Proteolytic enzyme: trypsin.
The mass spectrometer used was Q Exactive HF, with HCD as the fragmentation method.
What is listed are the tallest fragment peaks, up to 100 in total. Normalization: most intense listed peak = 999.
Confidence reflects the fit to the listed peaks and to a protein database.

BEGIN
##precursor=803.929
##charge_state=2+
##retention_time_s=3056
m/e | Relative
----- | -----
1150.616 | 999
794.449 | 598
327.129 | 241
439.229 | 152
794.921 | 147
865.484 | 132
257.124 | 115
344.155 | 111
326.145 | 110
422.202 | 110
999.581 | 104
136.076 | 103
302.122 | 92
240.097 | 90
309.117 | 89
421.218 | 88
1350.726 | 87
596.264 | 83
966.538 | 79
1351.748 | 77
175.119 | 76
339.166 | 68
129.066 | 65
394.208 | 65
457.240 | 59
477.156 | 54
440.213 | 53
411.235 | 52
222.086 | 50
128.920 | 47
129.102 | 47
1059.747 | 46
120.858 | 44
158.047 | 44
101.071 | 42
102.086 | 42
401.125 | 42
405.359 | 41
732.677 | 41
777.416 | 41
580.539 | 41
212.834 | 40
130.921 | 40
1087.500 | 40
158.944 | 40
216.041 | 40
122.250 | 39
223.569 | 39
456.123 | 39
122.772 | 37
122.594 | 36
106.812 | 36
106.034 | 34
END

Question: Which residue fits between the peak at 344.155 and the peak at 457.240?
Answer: The difference is 113.085, which corresponds to leucine or isoleucine (L/I), residue mass 113.084.

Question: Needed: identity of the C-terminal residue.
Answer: Arginine [R].

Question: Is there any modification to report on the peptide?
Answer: No, none to report.

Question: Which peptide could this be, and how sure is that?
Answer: QQSLPSTAPPPQSLR
Posterior probability: 99%

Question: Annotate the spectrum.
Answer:
175.119 y1
794.449 y7
865.484 y8
966.538 y9
1150.616 y11
1350.726 y13
257.124 b2
344.155 b3
457.240 b4
777.416 y7-NH3
240.097 b2-NH3
326.145 b3-H2O
327.129 b3-NH3
439.229 b4-H2O
440.213 b4-NH3
101.071 a1
794.921 precursor-H2O 2+

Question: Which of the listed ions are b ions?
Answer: b2, b3 and b4.

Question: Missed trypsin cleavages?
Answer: No missed sites.